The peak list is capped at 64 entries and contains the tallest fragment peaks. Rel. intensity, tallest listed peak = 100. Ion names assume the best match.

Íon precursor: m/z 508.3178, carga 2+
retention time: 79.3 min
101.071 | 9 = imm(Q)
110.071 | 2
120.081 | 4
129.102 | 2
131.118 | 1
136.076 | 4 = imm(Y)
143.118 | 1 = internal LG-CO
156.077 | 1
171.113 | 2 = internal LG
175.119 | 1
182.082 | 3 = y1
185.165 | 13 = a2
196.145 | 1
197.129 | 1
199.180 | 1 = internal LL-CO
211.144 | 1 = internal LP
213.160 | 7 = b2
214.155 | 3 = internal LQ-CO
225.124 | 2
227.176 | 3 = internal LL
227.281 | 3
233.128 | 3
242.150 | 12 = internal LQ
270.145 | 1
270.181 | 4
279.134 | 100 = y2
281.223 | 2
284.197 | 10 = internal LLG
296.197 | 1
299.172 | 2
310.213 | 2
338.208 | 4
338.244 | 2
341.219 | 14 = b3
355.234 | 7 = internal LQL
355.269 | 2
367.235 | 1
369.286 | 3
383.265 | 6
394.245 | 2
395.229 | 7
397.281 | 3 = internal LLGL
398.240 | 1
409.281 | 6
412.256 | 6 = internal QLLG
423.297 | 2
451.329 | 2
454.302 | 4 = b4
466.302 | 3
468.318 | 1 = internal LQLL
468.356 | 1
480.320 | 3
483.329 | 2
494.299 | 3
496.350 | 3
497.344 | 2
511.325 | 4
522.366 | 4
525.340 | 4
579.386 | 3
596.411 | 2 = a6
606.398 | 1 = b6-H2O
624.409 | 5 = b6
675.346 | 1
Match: VLQLLGLPY (90%)
Calculated monoisotopic mass: 1014.6114 Da
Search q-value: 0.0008
Measured neutral mass: 1014.621 Da
Peptide ends: one end was not made by the enzyme

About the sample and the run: Peptides were generated by digestion with trypsin. Fragmentation technique: HCD.